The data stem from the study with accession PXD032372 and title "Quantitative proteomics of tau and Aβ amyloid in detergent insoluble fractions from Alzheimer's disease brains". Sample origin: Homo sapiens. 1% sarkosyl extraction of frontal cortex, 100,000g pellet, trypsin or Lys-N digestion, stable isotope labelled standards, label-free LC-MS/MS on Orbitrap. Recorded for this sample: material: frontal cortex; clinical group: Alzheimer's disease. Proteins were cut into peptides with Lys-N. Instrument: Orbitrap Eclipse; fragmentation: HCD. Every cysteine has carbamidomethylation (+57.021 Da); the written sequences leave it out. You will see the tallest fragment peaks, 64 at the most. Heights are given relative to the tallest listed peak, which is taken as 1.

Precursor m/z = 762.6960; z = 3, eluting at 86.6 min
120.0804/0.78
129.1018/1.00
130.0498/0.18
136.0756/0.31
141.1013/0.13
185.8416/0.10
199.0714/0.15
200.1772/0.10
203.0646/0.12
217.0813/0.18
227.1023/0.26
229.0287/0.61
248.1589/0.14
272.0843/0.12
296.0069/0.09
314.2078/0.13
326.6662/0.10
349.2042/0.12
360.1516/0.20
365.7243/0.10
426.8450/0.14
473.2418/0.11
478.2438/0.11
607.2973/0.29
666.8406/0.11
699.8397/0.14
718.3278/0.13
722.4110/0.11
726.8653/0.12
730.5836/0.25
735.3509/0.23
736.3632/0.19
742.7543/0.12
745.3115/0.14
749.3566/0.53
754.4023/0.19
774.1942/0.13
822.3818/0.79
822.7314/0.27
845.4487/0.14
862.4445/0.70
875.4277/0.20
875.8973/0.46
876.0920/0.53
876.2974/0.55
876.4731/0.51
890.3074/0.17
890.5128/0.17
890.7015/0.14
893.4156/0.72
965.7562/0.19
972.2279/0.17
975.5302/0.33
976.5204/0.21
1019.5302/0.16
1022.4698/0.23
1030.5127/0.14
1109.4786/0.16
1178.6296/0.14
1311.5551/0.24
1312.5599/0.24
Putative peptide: KFNPFDLISDSEASQEETTK - confident
Modified residues: none
Molecular formula: C99H152N24O38
Mass error: -1.6 ppm
Matched intensity: 48%
Protein match: Protein piccolo (PCLO, Q9Y6V0)
Location: 172-191
Species: Homo sapiens
Observed mass: 2285.066 Da
Order not fixed by the main ion series: K1-D6, S9-D10, T19-K20
Matched peaks: 248.1589 = y2 | 349.2042 = y3 | 478.2438 = y4 | 607.2973 = y5 | 735.3509 = y6 | 822.3818 = y7 | 893.4156 = y8 | 1022.4698 = y9 | 1109.4786 = y10 | 1311.5551 = y12 | 749.3566 = b6 | 862.4445 = b7 | 975.5302 = b8 | 129.1018 = y1-H2O | 718.3278 = y6-NH3 | 875.4277 = y8-H2O | 314.2078 = LIS internal | 360.1516 = PFD internal | 473.2418 = PFDL internal | 120.0804 = immonium F | 1312.5599 = y12 isotope